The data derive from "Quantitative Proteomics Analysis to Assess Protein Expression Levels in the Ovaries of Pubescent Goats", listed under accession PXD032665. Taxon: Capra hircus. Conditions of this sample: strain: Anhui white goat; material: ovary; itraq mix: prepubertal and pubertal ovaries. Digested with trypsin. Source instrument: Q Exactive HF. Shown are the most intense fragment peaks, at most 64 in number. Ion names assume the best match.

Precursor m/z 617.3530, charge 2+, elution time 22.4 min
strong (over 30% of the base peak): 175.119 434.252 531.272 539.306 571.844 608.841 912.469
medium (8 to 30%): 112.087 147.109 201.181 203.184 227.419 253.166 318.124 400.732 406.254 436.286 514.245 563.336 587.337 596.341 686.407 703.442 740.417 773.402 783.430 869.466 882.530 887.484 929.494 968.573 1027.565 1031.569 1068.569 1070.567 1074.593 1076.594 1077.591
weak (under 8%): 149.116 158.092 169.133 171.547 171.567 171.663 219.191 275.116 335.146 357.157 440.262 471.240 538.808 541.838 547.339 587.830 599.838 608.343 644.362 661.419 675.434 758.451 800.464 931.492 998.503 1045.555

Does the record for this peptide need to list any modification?
Yes - an iTRAQ 8-plex tag on the N-terminus and carbamidomethylation on C6.

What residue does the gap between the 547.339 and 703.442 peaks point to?
Difference 156.103, in line with arginine (R) (residue mass 156.101).

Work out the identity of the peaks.
y1 (175.119), y2 (335.146), y4 (531.272), y6 (800.464), y6^2 (400.732), b1 (434.252), b2 (547.339), b3 (703.442), y1-NH3 (158.092), y2-NH3 (318.124), y4-NH3 (514.245), y6-NH3 (783.430), b3-NH3 (686.407), b5-NH3 (882.530), precursor-NH3^2 (608.841), internal-PVC[Carbamidomethyl] (357.157), immonium R-NH3 (112.087)

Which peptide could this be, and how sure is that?
[iTRAQ8plex]-EIRPVC[Carbamidomethyl]R
Estimated probability: 85%
Runners-up: another sequence or form [15%]